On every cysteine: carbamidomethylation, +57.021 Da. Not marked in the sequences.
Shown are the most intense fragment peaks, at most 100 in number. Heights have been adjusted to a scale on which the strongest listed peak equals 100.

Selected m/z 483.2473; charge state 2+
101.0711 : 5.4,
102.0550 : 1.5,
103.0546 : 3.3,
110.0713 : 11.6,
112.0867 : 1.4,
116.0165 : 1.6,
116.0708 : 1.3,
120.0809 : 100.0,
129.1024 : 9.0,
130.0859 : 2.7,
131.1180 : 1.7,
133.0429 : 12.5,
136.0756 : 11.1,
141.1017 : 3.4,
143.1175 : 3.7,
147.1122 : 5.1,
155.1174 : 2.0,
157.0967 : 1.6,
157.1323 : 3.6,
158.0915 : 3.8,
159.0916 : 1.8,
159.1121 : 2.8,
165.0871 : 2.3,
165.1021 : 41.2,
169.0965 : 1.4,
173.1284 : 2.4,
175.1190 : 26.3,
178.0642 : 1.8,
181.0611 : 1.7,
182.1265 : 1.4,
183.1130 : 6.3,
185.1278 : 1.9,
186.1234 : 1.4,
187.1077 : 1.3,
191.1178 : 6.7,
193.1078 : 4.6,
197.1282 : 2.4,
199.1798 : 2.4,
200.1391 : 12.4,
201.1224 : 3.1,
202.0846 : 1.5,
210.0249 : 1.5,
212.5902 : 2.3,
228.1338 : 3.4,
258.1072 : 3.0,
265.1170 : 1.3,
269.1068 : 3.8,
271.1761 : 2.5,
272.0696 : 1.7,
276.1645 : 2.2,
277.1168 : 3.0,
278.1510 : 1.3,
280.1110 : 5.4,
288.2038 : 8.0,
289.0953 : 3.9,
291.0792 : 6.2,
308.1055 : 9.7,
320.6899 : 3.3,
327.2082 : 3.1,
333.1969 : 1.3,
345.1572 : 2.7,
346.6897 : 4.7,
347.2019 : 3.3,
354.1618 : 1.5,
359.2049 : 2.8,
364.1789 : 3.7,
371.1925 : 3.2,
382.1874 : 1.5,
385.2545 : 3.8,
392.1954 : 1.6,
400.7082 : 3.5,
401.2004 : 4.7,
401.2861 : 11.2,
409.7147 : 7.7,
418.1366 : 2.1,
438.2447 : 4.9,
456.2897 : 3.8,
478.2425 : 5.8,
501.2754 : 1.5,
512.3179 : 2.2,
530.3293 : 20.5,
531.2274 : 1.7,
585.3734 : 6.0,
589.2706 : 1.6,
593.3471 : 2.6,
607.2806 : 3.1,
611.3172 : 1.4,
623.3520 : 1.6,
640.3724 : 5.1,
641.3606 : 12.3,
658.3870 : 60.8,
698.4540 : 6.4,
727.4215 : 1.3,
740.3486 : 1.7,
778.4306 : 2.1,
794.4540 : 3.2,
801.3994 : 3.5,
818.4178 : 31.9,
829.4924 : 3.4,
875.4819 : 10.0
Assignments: {"175.1190": "y1 +R", "288.2038": "y2 +I", "401.2861": "y3 +L", "530.3293": "y4 +E", "658.3870": "y5 +Q", "818.4178": "y6 +C", "409.7147": "y6(2+)", "308.1055": "b2 +FC", "158.0915": "y1-NH3", "271.1761": "y2-NH3", "512.3179": "y4-H2O", "640.3724": "y5-H2O", "641.3606": "y5-NH3", "320.6899": "y5-H2O(2+)", "801.3994": "y6-NH3", "400.7082": "y6-H2O(2+)", "401.2004": "y6-NH3(2+)", "280.1110": "a2", "258.1072": "int. QE", "289.0953": "int. CQ", "371.1925": "int. QEL", "418.1366": "int. CQE", "101.0711": "imm Q", "102.0550": "imm E", "112.0867": "imm R-NH3", "120.0809": "imm F", "133.0429": "imm C(cam)"}
Likeliest peptide: FCQELIR (prob. 0.99)
Intensity explained: 56%; Cleavages seen: 6 of 6; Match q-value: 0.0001; Protein match: C-type lectin domain family 1 member B (Clec1b, Q9JL99); Organism: Mus musculus; Measured neutral mass: 964.480 Da
Looks chimeric with: NLALCPANHAPLR/3 at m/z 482.93, with b2 228.1338, y3 385.2545, y4 456.2897, y5 593.3471, y7 778.4306, y8 875.4819

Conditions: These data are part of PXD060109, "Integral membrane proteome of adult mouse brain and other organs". Species sampled: Mus musculus. Sample conditions: genotype: wild type; material: spleen; extract: integral membrane fraction (carbonate-extracted); time: adult. Digestion was done with trypsin.